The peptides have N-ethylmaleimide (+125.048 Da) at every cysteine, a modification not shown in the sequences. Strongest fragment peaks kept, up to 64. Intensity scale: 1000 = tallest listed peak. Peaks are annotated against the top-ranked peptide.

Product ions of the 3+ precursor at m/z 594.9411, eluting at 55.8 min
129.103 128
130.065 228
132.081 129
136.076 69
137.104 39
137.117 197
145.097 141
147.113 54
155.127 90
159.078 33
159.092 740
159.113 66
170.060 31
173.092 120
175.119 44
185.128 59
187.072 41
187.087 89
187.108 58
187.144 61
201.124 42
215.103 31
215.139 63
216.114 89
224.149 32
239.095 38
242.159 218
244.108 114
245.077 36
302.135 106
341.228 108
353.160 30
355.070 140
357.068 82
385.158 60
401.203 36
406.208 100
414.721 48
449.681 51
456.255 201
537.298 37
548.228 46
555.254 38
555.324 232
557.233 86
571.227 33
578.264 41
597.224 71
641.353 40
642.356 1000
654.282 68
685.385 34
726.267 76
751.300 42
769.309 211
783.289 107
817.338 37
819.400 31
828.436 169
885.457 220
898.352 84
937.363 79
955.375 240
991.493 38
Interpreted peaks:
155.127 y1 +K(+8)
242.159 y2 +S
341.228 y3 +V
456.255 y4 +D
555.324 y5 +V
642.356 y6 +S
828.436 y7 +W
414.721 y7 2+
885.457 y8 +G
173.092 b2 +TA
654.282 b6
769.309 b7 +D
385.158 b7 2+
898.352 b8 +E
449.681 b8 2+
955.375 b9 +G
571.227 b10 2+ +W
137.117 y1-H2O
224.149 y2-H2O
406.208 y7-NH3 2+
751.300 b7-H2O
937.363 b9-H2O
145.097 a2
159.078 int(EG-CO)
159.113 int(SV-CO)
187.072 int(EG)
187.108 int(SV)
215.103 int(VD)
216.114 int(GW-CO)
244.108 int(GW)
245.077 int(DE)
302.135 int(SVD)
401.203 int(SVDV)
159.092 immonium W
Candidates, best first:
* TAK(+8)DDDDEGWSVDVSK(+8) 99%
Modified residues: a heavy SILAC label on K3 and a heavy SILAC label on K16
Molecular formula: C61[13C]12H111N15[15N]4O32
Calculated mass: 1781.7927 Da
Precursor mass error: +4.9 ppm
Species: Drosophila melanogaster
Neutral mass: 1781.801 Da

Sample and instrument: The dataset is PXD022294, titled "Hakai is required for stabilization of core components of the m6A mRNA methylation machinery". Sample origin: Drosophila melanogaster. Sample details: strain: S2R+; material: cells; silac mix: Hakai knockdown (heavy) vs lacZ control knockdown (light), forward. Enzyme used for proteolysis: trypsin. Fragmentation by HCD; spectra measured on Q Exactive Plus.